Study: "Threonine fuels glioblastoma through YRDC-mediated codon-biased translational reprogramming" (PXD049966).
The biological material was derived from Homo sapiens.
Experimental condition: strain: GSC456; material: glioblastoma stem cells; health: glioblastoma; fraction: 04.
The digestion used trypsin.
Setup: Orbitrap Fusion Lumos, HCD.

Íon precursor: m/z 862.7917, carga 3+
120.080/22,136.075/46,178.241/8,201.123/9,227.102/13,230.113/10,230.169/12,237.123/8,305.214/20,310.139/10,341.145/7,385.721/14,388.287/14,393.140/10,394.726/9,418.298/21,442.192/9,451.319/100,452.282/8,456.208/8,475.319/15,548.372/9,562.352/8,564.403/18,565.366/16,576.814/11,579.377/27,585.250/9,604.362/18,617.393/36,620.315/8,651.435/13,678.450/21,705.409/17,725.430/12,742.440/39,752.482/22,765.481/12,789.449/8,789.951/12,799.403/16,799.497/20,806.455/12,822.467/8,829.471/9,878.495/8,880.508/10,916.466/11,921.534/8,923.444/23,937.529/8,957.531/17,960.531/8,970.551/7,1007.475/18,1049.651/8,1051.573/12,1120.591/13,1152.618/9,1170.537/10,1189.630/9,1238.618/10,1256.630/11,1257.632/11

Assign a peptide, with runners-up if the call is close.
(tmtpro)-LFLSDGNTSEFTDIYQK(tmtpro)
P(correct): 0.99

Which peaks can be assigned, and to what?
451.319 is y1, 136.075 is Imm-Y, 742.440 is y3, 579.377 is y2, 120.080 is Imm-F, 678.450 is b3, 418.298 is b1, 305.214 is tag ion, 565.366 is b2, 1051.573 is b7, 765.481 is b4, 880.508 is b5, 1152.618 is b8, 562.352 is y2-NH3, 937.529 is b6, 970.551 is y5

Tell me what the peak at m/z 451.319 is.
At m/z 451.319: y1, corresponding to the last residue (K), charge 1+.

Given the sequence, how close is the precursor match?
Error +0.9 ppm vs. calculated m/z 862.7910.